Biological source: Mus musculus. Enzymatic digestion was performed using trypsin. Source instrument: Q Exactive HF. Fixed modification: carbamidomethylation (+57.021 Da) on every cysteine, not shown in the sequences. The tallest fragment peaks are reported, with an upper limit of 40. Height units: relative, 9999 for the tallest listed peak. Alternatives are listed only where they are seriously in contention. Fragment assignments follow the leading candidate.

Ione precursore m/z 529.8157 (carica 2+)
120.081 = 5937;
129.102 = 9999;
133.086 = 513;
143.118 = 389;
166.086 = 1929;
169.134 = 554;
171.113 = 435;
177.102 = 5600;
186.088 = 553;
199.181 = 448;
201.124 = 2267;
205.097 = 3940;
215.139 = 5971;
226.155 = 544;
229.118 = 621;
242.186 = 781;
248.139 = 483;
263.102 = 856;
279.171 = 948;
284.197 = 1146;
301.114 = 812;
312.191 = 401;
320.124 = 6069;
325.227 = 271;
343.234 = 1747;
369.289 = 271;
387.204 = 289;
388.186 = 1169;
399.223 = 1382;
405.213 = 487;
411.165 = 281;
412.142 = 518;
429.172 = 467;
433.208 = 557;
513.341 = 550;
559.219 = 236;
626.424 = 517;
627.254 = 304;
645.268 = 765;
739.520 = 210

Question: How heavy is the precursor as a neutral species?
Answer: With 1.00728 as the proton mass, (m/z − 1.00728) × 2 = 1057.617 Da.

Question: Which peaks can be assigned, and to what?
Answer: 215.14 -> y2; 343.23 -> y3; 513.34 -> y5; 626.42 -> y6; 205.10 -> b2; 320.12 -> b3; 433.21 -> b4; 177.10 -> a2; 405.21 -> a4; 143.12 -> internal LG-CO; 171.11 -> internal LG; 201.12 -> internal DI-CO; 226.16 -> internal KP; 229.12 -> internal DI; 242.19 -> internal IK; 263.10 -> internal FD; 284.20 -> internal ILG; 399.22 -> internal DILG; 120.08 -> F immonium

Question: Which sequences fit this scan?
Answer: GFDILGIKPV - firm

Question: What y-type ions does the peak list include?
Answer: y2, y3, y5 and y6.

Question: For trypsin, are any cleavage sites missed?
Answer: No site was missed.

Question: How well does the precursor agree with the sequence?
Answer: The calculated m/z comes out at 529.8159, for an error of -0.3 ppm.

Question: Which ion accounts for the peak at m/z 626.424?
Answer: m/z: 626.424 | Ion: y6 | Description: the last 6 residues (LGIKPV), charge 1+